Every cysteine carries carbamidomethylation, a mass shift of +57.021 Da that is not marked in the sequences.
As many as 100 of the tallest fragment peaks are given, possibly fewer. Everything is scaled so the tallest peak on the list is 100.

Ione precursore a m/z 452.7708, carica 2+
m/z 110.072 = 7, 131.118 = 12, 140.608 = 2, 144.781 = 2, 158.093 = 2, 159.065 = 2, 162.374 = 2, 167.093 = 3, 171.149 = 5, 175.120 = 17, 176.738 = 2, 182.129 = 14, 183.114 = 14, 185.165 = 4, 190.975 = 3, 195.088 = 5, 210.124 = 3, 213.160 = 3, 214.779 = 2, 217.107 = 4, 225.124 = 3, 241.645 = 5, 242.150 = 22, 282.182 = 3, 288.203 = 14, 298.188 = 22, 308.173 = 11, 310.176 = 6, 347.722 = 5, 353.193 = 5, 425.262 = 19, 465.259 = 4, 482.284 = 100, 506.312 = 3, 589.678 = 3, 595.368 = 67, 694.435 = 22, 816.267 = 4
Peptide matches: {"(-17.03)-QVVLGHLR": "99%"}
Mods: cyclisation to pyroglutamate on the N-terminus | Intensity explained: 78%
Fragment assignments: 110.072 = Imm-H | 158.093 = y(1)-17 | 167.093 = internal GH-28 | 175.120 = y(1) | 183.114 = a(2) | 185.165 = internal VL-28 | 195.088 = internal GH | 213.160 = internal VL | 241.645 = y(4)^2 | 282.182 = a(3) | 288.203 = y(2) | 298.188 = y(5)^2 | 308.173 = internal LGH | 310.176 = b(3) | 347.722 = y(6)^2 | 425.262 = y(3) | 465.259 = y(4)-17 | 482.284 = y(4) | 595.368 = y(5) | 694.435 = y(6)

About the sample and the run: The sample comes from Homo sapiens. Peptide fragmentation: HCD.